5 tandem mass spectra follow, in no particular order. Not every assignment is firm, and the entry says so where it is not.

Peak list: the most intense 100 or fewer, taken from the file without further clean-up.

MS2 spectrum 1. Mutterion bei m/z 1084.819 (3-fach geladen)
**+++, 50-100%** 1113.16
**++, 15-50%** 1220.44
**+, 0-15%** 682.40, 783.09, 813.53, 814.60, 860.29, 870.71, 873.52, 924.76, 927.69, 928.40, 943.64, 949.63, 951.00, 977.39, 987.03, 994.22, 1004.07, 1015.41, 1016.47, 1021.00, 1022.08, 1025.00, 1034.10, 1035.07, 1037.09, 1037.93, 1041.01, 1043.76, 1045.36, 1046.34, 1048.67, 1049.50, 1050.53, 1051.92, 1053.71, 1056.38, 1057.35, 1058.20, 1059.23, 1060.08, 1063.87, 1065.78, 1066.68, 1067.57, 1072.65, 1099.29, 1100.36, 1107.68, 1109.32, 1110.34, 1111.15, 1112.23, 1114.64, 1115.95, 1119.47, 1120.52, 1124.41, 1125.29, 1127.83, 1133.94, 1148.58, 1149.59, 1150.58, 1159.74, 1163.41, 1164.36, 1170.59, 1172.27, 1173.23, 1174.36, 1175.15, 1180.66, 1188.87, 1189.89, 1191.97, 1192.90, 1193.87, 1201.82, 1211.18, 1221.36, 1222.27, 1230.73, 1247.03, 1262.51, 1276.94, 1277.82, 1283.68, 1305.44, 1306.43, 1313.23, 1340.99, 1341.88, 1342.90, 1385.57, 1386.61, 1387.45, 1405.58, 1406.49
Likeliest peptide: ELAEEAGLGGEEM[Oxidation]Q[Deamidated]DVMYLVTEYKEDMR
Reliability: 25%
Close rivals: ELAEEAGLGGEEMQDVM[Oxidation]YLVTEYKEDMR with an M+1 precursor - 20%; ELAEEAGLGGEEM[Oxidation]QDVMYLVTEYKEDMR with an M+1 precursor - 20%; ELAEEAGLGGEEMQDVMYLVTEYKEDM[Oxidation]R with an M+1 precursor - 15%
Peak assignments, taking the likeliest candidate: 1191.97 y19 2+ | 1220.44 y20 2+ | 1276.94 y21 2+ | 1305.44 y22 2+ | 1340.99 y23 2+

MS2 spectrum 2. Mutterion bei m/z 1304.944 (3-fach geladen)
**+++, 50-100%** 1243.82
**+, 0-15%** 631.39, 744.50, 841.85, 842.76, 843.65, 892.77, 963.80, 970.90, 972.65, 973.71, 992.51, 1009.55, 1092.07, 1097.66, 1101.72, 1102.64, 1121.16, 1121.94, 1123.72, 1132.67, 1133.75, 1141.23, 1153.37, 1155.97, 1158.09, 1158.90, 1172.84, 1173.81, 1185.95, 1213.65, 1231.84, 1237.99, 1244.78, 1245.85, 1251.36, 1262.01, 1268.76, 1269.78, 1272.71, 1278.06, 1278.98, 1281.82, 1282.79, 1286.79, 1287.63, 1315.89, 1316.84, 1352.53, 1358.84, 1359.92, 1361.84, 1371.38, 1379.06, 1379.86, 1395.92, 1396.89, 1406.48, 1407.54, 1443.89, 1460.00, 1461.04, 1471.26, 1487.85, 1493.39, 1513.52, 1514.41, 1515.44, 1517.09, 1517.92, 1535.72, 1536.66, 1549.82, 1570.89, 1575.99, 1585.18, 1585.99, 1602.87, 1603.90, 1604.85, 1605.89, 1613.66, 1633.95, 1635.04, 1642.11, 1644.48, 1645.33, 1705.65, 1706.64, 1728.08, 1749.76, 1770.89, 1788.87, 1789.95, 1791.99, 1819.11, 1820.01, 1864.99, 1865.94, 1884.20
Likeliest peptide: AIPGMRPGVLMSAPTQ[Deamidated]EEEEGEDEDAAEEVLQQVEK
Reliability: 70%
Peak assignments: 631.39 y5 | 843.65 y7 | 972.65 y8 | 973.71 y8 isotope | 1101.72 y9 | 1123.72 b11 | 1213.65 b23 2+ | 1237.99 y34-H2O 3+ or y34-NH3 3+ | 1243.82 y11 | 1244.78 y11 isotope | 1281.82 b13 | 1282.79 b13 isotope | 1358.84 y12 | 1359.92 y12 isotope | 1361.84 b14-NH3 | 1471.26 b28 2+ | 1487.85 y13 | 1535.72 b29 2+ | 1602.87 y14 | 1603.90 y14 isotope | 1770.89 y16-H2O | 1788.87 y16 | 1789.95 y16 isotope | 1864.99 y34 2+

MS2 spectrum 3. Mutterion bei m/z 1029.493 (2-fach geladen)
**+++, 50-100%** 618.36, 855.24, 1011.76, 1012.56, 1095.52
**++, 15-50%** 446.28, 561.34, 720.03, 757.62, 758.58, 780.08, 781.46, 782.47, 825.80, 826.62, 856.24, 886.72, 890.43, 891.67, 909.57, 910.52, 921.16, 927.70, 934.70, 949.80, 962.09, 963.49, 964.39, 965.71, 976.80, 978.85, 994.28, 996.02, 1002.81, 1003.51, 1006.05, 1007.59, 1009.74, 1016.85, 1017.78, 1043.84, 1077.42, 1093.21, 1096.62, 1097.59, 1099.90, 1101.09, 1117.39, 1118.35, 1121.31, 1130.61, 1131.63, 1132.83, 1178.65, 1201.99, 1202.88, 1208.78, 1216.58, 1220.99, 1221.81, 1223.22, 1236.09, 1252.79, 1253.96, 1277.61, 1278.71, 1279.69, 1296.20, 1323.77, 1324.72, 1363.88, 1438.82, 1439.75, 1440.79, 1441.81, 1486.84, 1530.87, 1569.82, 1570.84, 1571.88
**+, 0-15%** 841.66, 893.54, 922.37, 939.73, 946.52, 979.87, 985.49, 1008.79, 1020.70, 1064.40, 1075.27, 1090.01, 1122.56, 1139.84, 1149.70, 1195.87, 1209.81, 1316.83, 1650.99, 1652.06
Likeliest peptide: LYLVMDDLADQYGN[Deamidated]GTLR
Reliability: 95%
Calculated mass: 2056.9776 Da
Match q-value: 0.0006
Source protein: Uncharacterized protein (CHLRE_08g365692v5, A0A2K3DGU2)
Residues: 115-132
Protein's organism: Chlamydomonas reinhardtii
Peak assignments: 446.28 y4 | 561.34 y5 | 618.36 y6 | 720.03 y13 2+ | 781.46 y7 | 782.47 y7 isotope | 909.57 y8 | 910.52 y8 isotope | 963.49 b8 | 964.39 b8 isotope | 1020.70 precursor-H2O 2+ | 1095.52 y10 | 1096.62 y10 isotope | 1131.63 b10-H2O | 1149.70 b10 | 1208.78 y11 | 1209.81 y11 isotope | 1277.61 b11 | 1323.77 y12 | 1324.72 y12 isotope | 1438.82 y13 | 1439.75 y13 isotope | 1569.82 y14 | 1570.84 y14 isotope

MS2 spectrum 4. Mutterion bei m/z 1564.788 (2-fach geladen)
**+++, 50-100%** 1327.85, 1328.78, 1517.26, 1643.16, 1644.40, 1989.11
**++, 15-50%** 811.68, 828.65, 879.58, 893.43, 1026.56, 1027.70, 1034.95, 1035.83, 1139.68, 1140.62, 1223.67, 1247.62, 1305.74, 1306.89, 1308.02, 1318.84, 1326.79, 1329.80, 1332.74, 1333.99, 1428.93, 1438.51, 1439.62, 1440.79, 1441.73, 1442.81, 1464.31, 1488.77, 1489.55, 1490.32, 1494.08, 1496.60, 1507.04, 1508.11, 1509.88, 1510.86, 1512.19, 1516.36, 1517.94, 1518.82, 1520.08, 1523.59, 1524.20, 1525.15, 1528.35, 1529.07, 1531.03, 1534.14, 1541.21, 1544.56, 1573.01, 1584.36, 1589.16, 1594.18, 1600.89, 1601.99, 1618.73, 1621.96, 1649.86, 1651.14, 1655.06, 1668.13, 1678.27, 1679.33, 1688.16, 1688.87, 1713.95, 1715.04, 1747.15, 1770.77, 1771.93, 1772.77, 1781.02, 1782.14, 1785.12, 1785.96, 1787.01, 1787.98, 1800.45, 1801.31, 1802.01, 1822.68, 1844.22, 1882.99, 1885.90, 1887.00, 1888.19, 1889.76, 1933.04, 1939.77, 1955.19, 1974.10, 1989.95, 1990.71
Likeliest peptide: ILFVQNLPETSN[Deamidated]EAMLGMLFQQFPGFR
Reliability: 20%
Close rivals: ILFVQN[Deamidated]LPETSNEAMLGMLFQQFPGFR - 10%
The site of the modification is ambiguous.
Peak assignments, taking the likeliest candidate: 811.68 b7-NH3 | 828.65 b7 | 879.58 y7 | 1026.56 y8 | 1027.70 y8 isotope | 1139.68 y9 | 1140.62 y9 isotope | 1327.85 y11 | 1328.78 y11 isotope | 1643.16 y14 | 1688.87 b15 | 1771.93 y15 | 1772.77 y15 isotope | 1802.01 b16 | 1974.10 y17

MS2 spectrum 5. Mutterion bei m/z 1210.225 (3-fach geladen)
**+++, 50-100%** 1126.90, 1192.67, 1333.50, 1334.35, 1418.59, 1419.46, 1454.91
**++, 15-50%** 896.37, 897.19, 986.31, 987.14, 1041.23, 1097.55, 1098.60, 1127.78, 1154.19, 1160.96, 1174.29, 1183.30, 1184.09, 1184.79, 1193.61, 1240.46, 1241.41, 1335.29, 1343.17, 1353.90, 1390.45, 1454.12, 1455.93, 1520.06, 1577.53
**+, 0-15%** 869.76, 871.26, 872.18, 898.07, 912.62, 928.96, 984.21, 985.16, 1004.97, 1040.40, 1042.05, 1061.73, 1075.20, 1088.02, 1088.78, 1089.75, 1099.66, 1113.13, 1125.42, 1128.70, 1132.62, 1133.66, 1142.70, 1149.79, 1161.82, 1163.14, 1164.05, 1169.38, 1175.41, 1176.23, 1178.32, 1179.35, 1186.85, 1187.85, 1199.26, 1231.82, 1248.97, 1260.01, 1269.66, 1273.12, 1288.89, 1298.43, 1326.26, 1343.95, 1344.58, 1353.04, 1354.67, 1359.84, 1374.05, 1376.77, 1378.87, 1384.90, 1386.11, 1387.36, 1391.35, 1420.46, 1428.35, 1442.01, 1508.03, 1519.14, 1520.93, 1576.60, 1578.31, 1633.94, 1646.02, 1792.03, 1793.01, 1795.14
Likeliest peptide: YEALNMAGLWNLPAIFVC[Carbamidomethyl]ENN[Deamidated]HYGMGTAEWR
Reliability: 25%
Close rivals: YEALNMAGLWNLPAIFVC[Carbamidomethyl]EN[Deamidated]NHYGMGTAEWR - 20%
The site of the modification is ambiguous.
Peak assignments, taking the likeliest candidate: 986.31 y16 2+ | 1126.90 y19 2+ | 1154.19 b20 2+ | 1183.30 y20 2+ | 1240.46 y21 2+ | 1333.50 y22 2+ | 1376.77 b12 | 1390.45 y23 2+ or b24 2+ | 1418.59 y24 2+ | 1454.12 y25 2+ | 1520.06 y26 2+ | 1576.60 y27 2+

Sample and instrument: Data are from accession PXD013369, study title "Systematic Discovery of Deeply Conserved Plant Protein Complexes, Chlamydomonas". Source species: Chlamydomonas reinhardtii. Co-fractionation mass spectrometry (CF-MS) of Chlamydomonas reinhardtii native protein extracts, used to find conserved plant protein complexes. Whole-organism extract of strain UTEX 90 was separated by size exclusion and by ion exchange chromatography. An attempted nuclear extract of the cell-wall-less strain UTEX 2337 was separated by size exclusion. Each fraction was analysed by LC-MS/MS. Conditions of this sample: run type: fraction series; strain: UTEX 2337 (cell wall-less); material: whole cells; extract: nuclear extract (CelLytic PN kit); method: size exclusion fractionation (BioSep-SEC-s4000), Orbitrap Fusion; fraction: 27. Digestion enzyme: trypsin. Fragment tolerance: 0.5 m/z.